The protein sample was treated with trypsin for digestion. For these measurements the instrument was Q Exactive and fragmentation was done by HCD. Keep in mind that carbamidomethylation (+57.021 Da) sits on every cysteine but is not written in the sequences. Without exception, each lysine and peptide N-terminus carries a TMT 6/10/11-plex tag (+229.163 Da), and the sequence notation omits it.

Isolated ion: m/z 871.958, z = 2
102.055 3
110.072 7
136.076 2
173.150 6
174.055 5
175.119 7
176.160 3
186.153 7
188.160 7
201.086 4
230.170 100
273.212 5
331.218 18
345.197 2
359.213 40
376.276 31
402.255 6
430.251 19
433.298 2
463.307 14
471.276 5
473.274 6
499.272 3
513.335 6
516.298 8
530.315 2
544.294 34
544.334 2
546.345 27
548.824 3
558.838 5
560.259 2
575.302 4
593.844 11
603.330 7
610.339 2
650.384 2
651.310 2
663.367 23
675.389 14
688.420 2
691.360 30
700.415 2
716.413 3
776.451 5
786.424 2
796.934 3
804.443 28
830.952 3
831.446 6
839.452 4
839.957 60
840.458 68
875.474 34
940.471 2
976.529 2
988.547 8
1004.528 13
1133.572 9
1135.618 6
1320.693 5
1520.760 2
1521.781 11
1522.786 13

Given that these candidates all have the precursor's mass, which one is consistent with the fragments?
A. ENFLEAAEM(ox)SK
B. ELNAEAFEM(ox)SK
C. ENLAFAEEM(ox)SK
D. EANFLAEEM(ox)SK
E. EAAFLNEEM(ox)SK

Option D, EANFLAEEM(ox)SK.

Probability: 99%
Labelled peaks: 376.276 -> y1, 463.307 -> y2, 610.339 -> y3, 359.213 -> b1, 430.251 -> b2, 544.294 -> b3, 691.360 -> b4, 804.443 -> b5, 875.474 -> b6, 1004.528 -> b7, 1133.572 -> b8, 546.345 -> y3-CH4SO, 675.389 -> y4-CH4SO, 988.547 -> y7-CH4SO, 1135.618 -> y8-CH4SO, 1320.693 -> y10-CH4SO, 786.424 -> b5-H2O, 331.218 -> a1, 402.255 -> a2, 516.298 -> a3, 663.367 -> a4, 776.451 -> a5, 976.529 -> a7, 839.957 -> p-CH4SO^2, 102.055 -> imm E, 230.170 -> tag ion, 840.458 -> p-CH4SO^2 isotope